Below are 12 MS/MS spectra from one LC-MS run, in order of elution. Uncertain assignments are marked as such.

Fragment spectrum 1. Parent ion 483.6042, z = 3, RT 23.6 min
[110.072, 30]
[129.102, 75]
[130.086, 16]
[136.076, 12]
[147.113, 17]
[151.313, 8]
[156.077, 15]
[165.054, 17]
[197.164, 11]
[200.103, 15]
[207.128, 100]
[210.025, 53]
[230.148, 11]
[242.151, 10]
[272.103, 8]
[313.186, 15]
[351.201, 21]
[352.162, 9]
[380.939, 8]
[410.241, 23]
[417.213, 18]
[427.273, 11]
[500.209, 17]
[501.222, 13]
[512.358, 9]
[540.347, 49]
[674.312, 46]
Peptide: unknown

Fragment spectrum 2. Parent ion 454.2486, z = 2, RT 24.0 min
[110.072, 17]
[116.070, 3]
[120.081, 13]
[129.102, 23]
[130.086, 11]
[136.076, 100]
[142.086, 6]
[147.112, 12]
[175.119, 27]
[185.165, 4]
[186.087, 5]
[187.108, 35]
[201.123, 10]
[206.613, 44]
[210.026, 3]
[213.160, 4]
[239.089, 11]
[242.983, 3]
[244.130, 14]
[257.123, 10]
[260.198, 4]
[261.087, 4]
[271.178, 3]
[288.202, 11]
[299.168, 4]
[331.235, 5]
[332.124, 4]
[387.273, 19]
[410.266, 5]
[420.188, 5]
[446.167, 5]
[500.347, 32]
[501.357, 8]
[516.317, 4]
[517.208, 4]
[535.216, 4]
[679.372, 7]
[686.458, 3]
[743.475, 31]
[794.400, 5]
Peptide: IDEYLVR
Confidence in the match: tentative, 50%
Next best: none
Assigned peaks: 136.08 immonium Y; 175.12 y1; 387.27 y3; 201.12 a2; 679.37 y5; 794.40 y6

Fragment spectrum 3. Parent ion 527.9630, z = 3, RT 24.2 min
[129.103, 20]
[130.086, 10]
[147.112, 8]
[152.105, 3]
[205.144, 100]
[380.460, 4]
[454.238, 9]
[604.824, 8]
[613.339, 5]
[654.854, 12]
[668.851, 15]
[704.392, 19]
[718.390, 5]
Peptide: RPEAIEELRNQVK
Confidence in the match: fairly confident, 90%
Next best: none
Intensity explained: 43%; Taxon: Pyrococcus furiosus
Assigned peaks: 129.10 y1-H2O; 704.39 y12-H2O(2+); 668.85 b11(2+); 130.09 y1-NH3; 454.24 b4; 604.82 b10(2+); 147.11 y1; 718.39 b12(2+)

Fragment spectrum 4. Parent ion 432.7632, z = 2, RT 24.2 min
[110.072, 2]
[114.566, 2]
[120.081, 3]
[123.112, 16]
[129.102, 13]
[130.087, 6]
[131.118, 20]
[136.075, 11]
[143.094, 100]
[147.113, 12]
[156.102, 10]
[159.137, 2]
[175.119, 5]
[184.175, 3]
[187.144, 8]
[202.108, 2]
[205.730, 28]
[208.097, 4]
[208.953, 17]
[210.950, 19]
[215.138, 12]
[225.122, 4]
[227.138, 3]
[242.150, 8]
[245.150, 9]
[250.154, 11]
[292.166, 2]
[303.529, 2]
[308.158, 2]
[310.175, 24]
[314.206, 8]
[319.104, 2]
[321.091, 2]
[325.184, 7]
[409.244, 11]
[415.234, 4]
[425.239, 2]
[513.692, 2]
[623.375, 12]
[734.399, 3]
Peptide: LQTIVYK
Confidence in the match: leaning, 80%
Next best: none
Assigned peaks: 310.18 y2; 129.10 y1-H2O; 147.11 y1; 623.38 y5; 409.24 y3; 136.08 immonium Y; 242.15 b2; 314.21 internal TIV; 325.18 b3-H2O; 130.09 y1-NH3; 225.12 b2-NH3; 292.17 y2-H2O

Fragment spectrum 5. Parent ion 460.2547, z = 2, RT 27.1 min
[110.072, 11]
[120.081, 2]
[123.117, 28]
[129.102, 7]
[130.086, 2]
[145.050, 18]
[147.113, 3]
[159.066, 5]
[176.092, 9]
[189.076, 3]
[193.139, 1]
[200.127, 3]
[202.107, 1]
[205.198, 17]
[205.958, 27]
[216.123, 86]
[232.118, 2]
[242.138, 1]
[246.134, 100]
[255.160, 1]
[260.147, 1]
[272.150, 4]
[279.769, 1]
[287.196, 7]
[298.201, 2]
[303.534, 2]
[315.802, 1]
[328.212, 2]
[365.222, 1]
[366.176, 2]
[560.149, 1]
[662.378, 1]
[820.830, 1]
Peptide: unassigned

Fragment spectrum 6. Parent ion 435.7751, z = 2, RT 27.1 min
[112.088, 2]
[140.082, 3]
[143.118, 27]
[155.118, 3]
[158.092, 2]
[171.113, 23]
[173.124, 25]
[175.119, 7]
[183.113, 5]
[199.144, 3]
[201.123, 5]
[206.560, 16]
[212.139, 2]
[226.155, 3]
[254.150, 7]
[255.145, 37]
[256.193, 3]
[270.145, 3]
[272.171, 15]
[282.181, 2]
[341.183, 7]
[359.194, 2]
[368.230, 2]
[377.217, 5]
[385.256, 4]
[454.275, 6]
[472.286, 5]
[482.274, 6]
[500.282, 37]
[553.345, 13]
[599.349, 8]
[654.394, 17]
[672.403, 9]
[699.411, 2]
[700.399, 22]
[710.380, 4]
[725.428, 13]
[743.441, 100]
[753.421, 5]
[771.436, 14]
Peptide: no reliable match

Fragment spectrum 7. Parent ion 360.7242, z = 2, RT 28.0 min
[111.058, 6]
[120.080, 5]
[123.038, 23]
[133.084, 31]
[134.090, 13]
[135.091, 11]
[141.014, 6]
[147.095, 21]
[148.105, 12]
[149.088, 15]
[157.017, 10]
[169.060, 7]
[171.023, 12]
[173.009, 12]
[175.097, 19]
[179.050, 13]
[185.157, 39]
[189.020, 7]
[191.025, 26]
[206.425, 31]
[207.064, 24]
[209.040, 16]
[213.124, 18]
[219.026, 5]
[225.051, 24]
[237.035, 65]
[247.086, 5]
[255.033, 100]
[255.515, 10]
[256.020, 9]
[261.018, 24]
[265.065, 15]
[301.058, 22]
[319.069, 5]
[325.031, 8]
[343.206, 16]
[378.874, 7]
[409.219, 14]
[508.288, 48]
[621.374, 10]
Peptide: not identified

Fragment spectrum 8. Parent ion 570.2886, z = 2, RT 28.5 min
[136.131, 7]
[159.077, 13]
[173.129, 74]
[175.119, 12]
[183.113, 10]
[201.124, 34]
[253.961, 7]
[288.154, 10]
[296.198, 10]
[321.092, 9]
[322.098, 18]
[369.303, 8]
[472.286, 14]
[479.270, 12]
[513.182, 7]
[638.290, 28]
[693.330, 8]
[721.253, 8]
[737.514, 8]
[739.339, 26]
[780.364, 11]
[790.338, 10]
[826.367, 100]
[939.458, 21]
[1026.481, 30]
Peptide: no reliable match

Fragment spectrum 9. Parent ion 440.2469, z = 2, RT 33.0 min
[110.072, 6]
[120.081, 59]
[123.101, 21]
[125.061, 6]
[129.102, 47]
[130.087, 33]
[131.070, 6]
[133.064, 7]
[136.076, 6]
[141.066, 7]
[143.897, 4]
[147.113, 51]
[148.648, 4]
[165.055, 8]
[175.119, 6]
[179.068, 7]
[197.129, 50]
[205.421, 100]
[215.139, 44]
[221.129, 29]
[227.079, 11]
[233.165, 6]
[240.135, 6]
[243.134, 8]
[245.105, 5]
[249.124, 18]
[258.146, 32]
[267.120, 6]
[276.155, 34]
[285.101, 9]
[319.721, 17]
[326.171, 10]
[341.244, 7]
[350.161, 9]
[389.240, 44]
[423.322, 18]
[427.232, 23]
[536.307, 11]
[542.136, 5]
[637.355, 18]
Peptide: ELTFLEK
Confidence in the match: fairly confident, 95%
Next best: none
Intensity explained: 55%; Taxon: Pyrococcus furiosus
Assigned peaks: 120.08 immonium F; 147.11 y1; 129.10 y1-H2O; 389.24 y3; 215.14 a2; 276.16 y2; 130.09 y1-NH3; 258.15 y2-H2O; 221.13 internal TF-CO; 637.36 y5; 249.12 internal TF; 536.31 y4; 326.17 b3-H2O; 243.13 b2

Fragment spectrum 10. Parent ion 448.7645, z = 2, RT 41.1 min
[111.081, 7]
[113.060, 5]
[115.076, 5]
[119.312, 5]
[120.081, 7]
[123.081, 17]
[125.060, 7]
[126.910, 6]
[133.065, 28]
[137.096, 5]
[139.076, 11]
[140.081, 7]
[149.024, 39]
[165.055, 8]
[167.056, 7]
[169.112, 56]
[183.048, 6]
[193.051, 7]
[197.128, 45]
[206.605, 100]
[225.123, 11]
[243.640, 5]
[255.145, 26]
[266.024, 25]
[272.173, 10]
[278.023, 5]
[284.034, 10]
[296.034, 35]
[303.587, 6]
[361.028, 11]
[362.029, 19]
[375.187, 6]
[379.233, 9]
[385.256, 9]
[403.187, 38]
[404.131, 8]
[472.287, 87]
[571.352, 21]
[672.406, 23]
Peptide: unassigned

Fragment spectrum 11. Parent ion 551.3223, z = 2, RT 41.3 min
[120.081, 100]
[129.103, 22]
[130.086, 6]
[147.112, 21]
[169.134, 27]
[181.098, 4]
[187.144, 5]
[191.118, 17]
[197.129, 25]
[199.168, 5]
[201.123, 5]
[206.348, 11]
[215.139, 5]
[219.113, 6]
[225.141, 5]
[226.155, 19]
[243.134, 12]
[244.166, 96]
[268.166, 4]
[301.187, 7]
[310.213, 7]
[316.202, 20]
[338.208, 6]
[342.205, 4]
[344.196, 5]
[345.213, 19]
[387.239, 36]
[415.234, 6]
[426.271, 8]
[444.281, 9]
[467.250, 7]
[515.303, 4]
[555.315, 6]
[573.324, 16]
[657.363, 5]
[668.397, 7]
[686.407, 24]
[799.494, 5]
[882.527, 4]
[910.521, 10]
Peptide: not identified

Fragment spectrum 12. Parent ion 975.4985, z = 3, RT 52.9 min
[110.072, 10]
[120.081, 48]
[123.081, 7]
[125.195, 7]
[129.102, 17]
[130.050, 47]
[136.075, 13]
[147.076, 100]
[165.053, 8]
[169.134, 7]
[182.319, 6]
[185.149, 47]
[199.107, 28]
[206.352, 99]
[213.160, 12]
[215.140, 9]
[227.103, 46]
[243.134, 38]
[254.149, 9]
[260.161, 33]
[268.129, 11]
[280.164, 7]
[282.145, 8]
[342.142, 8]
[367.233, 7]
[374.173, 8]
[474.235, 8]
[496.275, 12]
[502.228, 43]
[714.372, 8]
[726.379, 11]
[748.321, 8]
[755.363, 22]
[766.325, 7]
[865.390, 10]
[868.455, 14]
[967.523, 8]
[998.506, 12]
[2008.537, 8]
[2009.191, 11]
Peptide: VIPEFGAPGVIEFTTPSTYTSEVIELQ
Confidence in the match: tentative, 60%
Next best: none
Assigned peaks: 147.08 y1; 120.08 immonium F; 130.05 y1-NH3; 502.23 internal PEFGA; 243.13 y2-NH3; 260.16 y2; 868.46 b9; 136.08 immonium Y; 496.28 internal PGVIE; 213.16 b2; 254.15 internal PGV; 374.17 internal PEF; 967.52 b10; 367.23 internal PGVI

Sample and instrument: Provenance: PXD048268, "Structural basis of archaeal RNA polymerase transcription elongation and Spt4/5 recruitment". The sample was prepared from Pyrococcus furiosus. Structure-function study of archaeal RNA polymerase and Spt4/5 in Pyrococcus furiosus. Affinity purification-mass spectrometry compared His-tagged RNA polymerase (rpoD-tagged strain) pulldowns with a His-tag-only control strain to identify interacting proteins, four replicates each. Conditions of this sample: strain: HisOnly; material: His-tag affinity eluate from cell lysate; genotype: plasmid expressing 6xHis-tag only; treatment: pulldown bait: His-tag only (control); time: 12 hours growth; medium: half-strength SME with yeast extract, peptone, pyruvate; setting: 95 °C, anaerobic. Proteins were cut into peptides with trypsin. The instrument used was Q Exactive HF.